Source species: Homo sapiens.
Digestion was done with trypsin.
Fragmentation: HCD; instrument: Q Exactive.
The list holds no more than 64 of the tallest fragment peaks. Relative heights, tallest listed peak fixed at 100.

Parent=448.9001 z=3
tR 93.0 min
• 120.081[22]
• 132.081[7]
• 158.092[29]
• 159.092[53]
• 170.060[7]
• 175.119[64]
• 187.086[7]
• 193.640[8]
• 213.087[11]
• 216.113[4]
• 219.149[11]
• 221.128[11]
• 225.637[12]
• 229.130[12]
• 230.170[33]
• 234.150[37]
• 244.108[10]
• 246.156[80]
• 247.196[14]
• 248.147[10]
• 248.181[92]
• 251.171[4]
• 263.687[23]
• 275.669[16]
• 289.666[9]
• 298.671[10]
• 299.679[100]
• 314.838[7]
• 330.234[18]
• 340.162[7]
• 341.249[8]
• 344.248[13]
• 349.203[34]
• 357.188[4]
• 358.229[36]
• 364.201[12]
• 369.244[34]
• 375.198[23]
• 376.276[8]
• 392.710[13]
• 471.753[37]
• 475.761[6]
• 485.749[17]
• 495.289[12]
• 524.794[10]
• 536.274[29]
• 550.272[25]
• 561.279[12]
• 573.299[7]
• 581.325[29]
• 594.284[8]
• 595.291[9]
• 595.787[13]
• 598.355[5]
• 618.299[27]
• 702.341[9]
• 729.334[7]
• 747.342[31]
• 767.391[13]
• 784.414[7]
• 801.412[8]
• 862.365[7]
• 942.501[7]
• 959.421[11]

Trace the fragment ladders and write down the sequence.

A neutral mass of 1343.678 Da follows from the precursor at m/z 448.9001 with charge 3+.

Beginning at water plus a proton (19.018), read the y ions from the C-terminus:
y1 175.119: +156.101 = R
y2 246.156: +71.037 = A
y3 375.198: +129.042 = E
y4 561.279: +186.081 = W
y5 618.299: +57.020 = G
y6 747.342: +129.043 = E
y7 862.365: +115.023 = D
y8 959.421: +97.056 = P
Last y -> MH+ (whole peptide): 385.26 = R with the terminal +229.16

Starting from a proton (1.007), the b series reads from the N-terminus:
b ion 598.355: +597.348 = residues not identified by this step
b ion 784.414: +186.059 = a gap consistent with A + D, or E + G

Match: (tmt)-RPDEGWEAR, calculated mass 1343.679 Da.

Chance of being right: 0.99
Fragment matches:
m/z 158.092: y1-NH3+
m/z 159.092: Imm-W
m/z 175.119: y1+
m/z 193.640: b1++
m/z 213.087: int PD
m/z 216.113: int GW-CO
m/z 229.130: y2-NH3+
m/z 230.170: intact tag
m/z 244.108: int GW
m/z 246.156: y2+
m/z 299.679: b3++
m/z 357.188: y3-H2O+
m/z 364.201: b4++
m/z 375.198: y3+
m/z 392.710: b5++
m/z 485.749: b6++
m/z 550.272: b7++
m/z 561.279: y4+
m/z 581.325: b3-NH3+
m/z 598.355: b3+
m/z 618.299: y5+
m/z 729.334: y6-H2O+
m/z 747.342: y6+
m/z 767.391: b5-NH3+
m/z 784.414: b5+
m/z 862.365: y7+
m/z 959.421: y8+